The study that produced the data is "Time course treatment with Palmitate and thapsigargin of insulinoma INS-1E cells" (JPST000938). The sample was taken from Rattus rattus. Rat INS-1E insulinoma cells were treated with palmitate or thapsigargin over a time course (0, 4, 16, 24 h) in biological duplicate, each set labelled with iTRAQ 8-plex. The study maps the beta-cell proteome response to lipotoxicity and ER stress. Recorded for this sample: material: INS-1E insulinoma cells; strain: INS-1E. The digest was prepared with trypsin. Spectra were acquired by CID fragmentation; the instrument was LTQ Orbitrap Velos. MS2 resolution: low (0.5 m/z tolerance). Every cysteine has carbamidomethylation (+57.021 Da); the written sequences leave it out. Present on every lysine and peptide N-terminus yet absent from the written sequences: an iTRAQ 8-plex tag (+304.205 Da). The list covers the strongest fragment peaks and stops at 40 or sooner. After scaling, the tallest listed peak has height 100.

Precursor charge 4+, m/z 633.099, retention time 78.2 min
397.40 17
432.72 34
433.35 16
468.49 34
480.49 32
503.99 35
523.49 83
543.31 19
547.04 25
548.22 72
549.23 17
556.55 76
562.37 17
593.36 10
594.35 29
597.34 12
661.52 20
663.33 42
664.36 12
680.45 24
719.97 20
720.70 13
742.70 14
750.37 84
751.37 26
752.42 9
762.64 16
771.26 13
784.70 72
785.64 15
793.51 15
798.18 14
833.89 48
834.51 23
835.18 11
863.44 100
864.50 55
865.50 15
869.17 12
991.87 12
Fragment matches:
m/z 863.44: y7
m/z 750.37: y6
m/z 784.70: b9 2+
m/z 548.22: y4
m/z 833.89: y12 2+ or b10 2+
m/z 663.33: y5
m/z 751.37: y6 isotope
m/z 680.45: b3
m/z 719.97: b8 2+
m/z 549.23: y4 isotope
m/z 762.64: y10 2+
m/z 793.51: b4
m/z 798.18: y11 2+
m/z 869.17: y13 2+
m/z 664.36: y5 isotope
m/z 991.87: b13 2+
Peptide: FIDIAAAKEVLSDPEM[Oxidation]R 0.99
Modifications: oxidation on M16 | Formula: C98[13C]14H185N27[15N]2O34S | Calculated mass: 2528.3770 Da | Backbone bonds with an ion: 10 of 16